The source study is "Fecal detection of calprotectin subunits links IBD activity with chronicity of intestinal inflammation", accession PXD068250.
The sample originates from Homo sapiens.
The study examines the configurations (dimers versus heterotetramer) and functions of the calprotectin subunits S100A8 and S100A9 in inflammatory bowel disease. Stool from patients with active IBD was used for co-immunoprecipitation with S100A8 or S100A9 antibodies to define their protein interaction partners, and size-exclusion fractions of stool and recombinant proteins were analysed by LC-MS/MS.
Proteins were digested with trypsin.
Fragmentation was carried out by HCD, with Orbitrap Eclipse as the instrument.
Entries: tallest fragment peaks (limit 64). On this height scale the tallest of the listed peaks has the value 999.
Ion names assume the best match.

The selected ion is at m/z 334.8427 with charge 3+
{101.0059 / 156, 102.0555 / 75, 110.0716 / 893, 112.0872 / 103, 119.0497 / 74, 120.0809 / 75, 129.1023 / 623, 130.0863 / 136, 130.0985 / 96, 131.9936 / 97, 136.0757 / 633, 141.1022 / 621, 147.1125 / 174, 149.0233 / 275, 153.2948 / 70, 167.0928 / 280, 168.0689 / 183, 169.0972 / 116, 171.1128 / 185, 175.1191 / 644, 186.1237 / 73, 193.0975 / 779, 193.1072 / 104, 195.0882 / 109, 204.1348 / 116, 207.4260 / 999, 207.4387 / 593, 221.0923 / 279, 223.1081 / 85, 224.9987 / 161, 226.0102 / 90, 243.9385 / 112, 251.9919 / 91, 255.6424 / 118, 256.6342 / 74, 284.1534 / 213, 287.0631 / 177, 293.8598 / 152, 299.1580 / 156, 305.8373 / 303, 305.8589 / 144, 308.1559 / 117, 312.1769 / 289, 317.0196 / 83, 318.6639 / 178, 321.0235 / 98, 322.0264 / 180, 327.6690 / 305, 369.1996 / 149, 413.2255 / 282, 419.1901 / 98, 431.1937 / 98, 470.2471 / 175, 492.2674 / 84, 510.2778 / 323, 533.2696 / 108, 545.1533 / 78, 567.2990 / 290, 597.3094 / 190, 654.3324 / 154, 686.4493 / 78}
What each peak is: 175.12: y1, 369.20: y2, 470.25: y3, 567.30: y4, 284.15: y4^2, 654.33: y5, 327.67: y5^2, 186.12: b2, 533.27: b5, 318.66: y5-H2O^2, 169.10: b2-NH3, 419.19: b4-NH3, 110.07: imm(H), 112.09: imm(R-NH3), 136.08: imm(Y)
Top hit: KGYSPTH[Carbamidomethyl]R
Reliability: more likely than not, 70%
Precursor neutral mass: 1001.506 Da